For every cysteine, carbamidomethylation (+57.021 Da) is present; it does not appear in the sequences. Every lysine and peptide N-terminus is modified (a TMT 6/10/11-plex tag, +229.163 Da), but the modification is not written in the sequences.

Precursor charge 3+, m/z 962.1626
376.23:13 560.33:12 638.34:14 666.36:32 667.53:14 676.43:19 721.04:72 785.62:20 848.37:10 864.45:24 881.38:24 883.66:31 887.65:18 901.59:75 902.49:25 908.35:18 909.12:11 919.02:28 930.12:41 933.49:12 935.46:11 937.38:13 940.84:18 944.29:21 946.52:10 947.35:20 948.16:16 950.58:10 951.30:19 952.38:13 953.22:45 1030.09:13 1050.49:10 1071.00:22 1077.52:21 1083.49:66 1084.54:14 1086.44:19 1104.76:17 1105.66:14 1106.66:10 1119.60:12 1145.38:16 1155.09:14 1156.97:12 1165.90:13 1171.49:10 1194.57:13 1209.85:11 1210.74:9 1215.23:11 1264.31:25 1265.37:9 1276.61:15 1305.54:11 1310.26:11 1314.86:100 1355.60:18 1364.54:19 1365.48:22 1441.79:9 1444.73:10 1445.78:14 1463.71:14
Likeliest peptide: QGSSTSSSPAPVEKPYFPICMR (99%)
PTMs: only the fixed ones
Formula: C121[13C]8H204N30[15N]2O38S2
Precursor error: -0.2 ppm
Intensity explained: 35%
Bonds covered: 10 of 21
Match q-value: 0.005
Protein match: Protein MON2 homolog (MON2, Q7Z3U7)
Protein positions: 291-312
Taxon: Homo sapiens
Order taken from the database: G2-S7, P11-V12, P15-F17, P18-M21
Explained peaks: 676.43 (y5+) | 721.04 (y9++) | 785.62 (y10++) | 864.45 (b7+) | 883.66 (y12++) | 901.59 (b14++) | 919.02 (y13++) | 933.49 (b8-H2O+) | 951.30 (b8+) | 952.38 (b8+ M+1) | 1083.49 (y8+) | 1084.54 (y8+ M+1) | 1119.60 (b10+) | 1264.31 (y21++) | 1355.60 (b21++) | 1444.73 (b13+)

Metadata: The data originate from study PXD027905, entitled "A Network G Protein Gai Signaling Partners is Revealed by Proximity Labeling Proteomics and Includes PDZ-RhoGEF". Taxonomy: Homo sapiens. The study used BioID2 proximity labeling in intact cells to find proteins that selectively interact with the GTP-bound (active) form of Gαi1. Biotinylated proteins from cells expressing BioID2-tagged Gαi1 constructs, including a constitutively active mutant, were compared by TMT 10-plex quantitative proteomics. All conditions are multiplexed in one pooled, fractionated sample. Enzymatic digestion was performed using trypsin. Instrument: Orbitrap Fusion (fragmentation by CID). Expect fragment mass errors of up to 0.5 m/z.